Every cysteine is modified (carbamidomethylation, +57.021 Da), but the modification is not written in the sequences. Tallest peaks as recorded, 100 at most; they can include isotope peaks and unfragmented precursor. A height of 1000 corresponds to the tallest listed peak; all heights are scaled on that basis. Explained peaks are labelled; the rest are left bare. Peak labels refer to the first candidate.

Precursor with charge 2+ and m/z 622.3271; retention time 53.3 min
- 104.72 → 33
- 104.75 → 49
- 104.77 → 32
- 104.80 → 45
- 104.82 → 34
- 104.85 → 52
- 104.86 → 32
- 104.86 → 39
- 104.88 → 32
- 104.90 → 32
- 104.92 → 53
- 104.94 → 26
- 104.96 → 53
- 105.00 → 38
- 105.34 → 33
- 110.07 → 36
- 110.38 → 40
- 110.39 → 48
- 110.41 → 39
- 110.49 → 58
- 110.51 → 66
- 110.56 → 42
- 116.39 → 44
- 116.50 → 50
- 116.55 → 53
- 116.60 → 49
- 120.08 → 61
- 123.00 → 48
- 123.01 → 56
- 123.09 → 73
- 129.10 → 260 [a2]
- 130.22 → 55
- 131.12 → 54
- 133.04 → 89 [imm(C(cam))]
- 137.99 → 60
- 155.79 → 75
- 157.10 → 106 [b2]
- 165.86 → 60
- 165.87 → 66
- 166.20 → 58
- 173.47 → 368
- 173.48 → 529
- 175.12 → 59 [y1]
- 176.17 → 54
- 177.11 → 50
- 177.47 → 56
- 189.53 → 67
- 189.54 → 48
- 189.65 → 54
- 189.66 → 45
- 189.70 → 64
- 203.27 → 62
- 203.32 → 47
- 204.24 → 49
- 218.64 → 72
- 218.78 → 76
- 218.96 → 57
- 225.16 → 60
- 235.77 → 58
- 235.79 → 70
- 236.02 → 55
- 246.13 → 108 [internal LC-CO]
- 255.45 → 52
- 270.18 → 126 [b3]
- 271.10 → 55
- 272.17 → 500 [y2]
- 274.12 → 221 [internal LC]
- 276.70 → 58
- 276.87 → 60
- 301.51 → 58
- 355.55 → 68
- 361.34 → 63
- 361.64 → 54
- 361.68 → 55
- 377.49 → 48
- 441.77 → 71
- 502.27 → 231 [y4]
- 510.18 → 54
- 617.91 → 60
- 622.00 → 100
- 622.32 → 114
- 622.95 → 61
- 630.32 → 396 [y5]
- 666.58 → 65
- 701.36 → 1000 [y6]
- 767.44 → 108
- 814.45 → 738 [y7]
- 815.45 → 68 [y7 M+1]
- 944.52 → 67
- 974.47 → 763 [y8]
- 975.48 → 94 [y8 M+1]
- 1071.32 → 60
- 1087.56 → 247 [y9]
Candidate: GVLCLAQTEPR (prob. 0.99)
Modifications: only the fixed ones
Elemental formula: C52H90N16O17S
Calculated monoisotopic mass: 1242.6391 Da
Error: +0.5 ppm
Share of listed intensity explained: 50%
Taxon: Nitratidesulfovibrio vulgaris
Neutral mass: 1242.640 Da
Residues whose order the peaks leave open: G1-V2, T8-E9

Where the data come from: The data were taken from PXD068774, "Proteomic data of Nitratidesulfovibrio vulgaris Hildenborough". The biological material was derived from Nitratidesulfovibrio vulgaris str. Hildenborough. Recorded for this sample: strain: Hildenborough DSM 644; material: whole cell pellet; treatment: no sulfamethoxazole; dose: 0 µM; medium: hydrogen, acetate, sulfate; time: day 31, late stationary phase; extract: tryptic digest of crude extract. The enzyme used for digestion was trypsin. MS/MS on Orbitrap Fusion, fragmentation by HCD.